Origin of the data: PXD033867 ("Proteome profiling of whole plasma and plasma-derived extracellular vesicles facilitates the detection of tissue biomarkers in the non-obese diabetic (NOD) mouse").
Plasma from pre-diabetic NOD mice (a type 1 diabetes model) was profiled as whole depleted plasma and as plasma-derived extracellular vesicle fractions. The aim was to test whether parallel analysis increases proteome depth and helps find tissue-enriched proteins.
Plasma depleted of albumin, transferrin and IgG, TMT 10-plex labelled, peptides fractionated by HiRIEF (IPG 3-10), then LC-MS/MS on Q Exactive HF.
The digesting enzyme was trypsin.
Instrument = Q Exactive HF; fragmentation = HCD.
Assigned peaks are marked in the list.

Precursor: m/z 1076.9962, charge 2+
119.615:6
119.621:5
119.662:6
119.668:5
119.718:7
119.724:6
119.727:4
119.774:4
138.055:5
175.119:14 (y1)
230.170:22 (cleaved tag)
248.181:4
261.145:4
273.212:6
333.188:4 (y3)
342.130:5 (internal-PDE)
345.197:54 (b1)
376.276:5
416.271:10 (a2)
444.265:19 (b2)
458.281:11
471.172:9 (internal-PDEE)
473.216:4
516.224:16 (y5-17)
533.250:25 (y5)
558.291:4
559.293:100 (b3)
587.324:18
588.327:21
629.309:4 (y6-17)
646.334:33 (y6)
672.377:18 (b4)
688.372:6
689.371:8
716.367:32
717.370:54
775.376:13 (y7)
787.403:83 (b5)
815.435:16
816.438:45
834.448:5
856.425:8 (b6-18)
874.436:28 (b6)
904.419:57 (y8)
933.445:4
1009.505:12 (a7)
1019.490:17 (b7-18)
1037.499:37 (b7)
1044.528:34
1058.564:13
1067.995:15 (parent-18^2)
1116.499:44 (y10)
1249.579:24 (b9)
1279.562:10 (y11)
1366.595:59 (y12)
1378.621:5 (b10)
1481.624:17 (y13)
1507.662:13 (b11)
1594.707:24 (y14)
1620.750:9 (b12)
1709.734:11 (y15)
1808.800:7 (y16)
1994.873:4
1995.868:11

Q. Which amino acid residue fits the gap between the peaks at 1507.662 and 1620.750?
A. Here the gap is 113.088, a match for leucine or isoleucine (L/I) with its residue mass of 113.084.

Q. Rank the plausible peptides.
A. (tmt)-DVDIDSYPDEELPCSAR
Reliability: almost certain

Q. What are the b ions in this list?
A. b1, b2, b3, b4, b5, b6, b7, b9, b10, b11 and b12.

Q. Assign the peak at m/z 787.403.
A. The peak at m/z 787.403 is b5: the first 5 residues (DVDID), charge 1+.

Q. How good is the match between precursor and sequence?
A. Expected m/z 1076.9989; deviation -2.5 ppm.